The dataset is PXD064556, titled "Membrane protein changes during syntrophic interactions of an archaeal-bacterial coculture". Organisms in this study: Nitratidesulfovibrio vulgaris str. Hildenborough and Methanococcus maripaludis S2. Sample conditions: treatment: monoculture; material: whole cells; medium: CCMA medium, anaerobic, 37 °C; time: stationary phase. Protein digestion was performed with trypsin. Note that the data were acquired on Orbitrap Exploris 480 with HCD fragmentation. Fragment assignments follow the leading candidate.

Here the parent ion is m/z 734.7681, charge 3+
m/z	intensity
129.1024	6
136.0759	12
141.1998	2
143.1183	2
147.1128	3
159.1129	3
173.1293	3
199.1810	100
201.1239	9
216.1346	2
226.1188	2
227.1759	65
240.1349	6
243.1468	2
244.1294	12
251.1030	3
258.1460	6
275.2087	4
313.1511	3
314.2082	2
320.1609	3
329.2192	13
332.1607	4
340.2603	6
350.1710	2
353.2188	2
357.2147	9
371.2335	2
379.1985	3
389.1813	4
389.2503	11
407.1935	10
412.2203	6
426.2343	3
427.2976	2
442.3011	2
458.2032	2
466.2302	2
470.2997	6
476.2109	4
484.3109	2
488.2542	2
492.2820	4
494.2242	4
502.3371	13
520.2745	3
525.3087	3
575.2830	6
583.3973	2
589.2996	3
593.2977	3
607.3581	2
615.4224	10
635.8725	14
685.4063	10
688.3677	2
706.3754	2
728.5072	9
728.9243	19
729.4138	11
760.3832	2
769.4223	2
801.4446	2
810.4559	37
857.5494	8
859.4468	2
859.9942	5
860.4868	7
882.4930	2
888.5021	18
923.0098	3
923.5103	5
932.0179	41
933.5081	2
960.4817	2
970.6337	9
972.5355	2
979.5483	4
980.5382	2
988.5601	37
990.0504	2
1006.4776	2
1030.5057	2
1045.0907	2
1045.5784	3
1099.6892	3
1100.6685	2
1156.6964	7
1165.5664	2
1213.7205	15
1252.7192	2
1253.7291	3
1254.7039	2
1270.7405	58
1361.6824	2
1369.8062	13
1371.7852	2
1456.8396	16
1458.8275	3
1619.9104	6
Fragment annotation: {"147.11": "y1", "275.21": "y2", "389.25": "y3", "502.34": "y4", "615.42": "y5", "728.51": "y6", "857.55": "y7", "970.63": "y8", "1156.70": "y10", "1213.72": "y11", "607.36": "y11 2+", "1270.74": "y12", "635.87": "y12 2+", "1369.81": "y13", "685.41": "y13 2+", "1456.84": "y14", "728.92": "y14 2+", "1619.91": "y15", "810.46": "y15 2+", "859.99": "y16 2+", "888.50": "y17 2+", "932.02": "y18 2+", "988.56": "y19 2+", "227.18": "b2", "340.26": "b3", "427.30": "b4", "484.31": "b5", "129.10": "y1-H2O", "1252.72": "y12-H2O", "801.44": "y15-H2O 2+", "923.01": "y18-H2O 2+", "923.51": "y18-NH3 2+", "979.55": "y19-H2O 2+", "199.18": "a2", "173.13": "internal-IS-CO", "201.12": "internal-IS", "226.12": "internal-SGV-H2O", "240.13": "internal-ISG-H2O", "243.15": "internal-NK", "244.13": "internal-SGV", "251.10": "internal-YS", "258.15": "internal-ISG", "314.21": "internal-IIS", "320.16": "internal-GVY", "332.16": "internal-VYS-H2O", "350.17": "internal-VYS", "357.21": "internal-ISGV", "407.19": "internal-SGVY", "136.08": "Y immonium", "1253.73": "y12-H2O M+1"}
Assignment: LIISGVYSVGGGELELLLNKK
ID confidence: 0.99
Other contenders: nothing close
Modifications: none
Elemental formula: C101H172N24O30
Mass error: +7.0 ppm
Precursor neutral mass: 2201.282 Da